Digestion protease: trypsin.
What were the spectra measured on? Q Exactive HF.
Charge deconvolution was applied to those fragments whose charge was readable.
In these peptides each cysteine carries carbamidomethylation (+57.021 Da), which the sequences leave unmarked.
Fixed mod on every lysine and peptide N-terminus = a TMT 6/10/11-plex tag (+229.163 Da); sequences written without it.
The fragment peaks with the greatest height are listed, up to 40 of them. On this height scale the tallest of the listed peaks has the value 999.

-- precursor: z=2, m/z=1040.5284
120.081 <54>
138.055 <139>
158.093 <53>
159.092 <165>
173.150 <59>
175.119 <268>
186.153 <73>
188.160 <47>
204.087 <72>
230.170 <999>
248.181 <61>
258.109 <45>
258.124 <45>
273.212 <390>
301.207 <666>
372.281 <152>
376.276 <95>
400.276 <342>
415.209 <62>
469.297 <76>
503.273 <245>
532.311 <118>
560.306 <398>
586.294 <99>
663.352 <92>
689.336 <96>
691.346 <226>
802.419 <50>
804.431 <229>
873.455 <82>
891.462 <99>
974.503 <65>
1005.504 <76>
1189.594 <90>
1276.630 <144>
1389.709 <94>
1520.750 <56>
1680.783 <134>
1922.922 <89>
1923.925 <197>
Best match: AVCMLSNTTAIGEAWAR (confidence 0.95)
Modified residues: only the fixed ones
Molecular formula: C86[13C]4H147N24[15N]O27S2
Theoretical neutral mass: 2079.0444 Da
Mass error: -1.0 ppm
Explained intensity: 85%
Bonds covered: 13 of 16
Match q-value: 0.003
Observed mass: 2079.042 Da
Marked peaks:
- 158.093: y1-NH3+
- 159.092: immonium W
- 175.119: y1+
- 230.170: tag ion
- 258.109: int. GEA
- 258.124: int. AW
- 273.212: a1+
- 301.207: b1+
- 372.281: a2+
- 400.276: b2+
- 415.209: y3-NH3+
- 503.273: y4+
- 532.311: a3+
- 560.306: b3+
- 586.294: y11-H2O++
- 663.352: a4+
- 689.336: y6+
- 691.346: b4+
- 802.419: y7+
- 804.431: b5+
- 873.455: y8+
- 891.462: b6+
- 974.503: y9+
- 1005.504: b7+
- 1189.594: y11+
- 1276.630: y12+
- 1389.709: y13+
- 1520.750: y14+
- 1680.783: y15+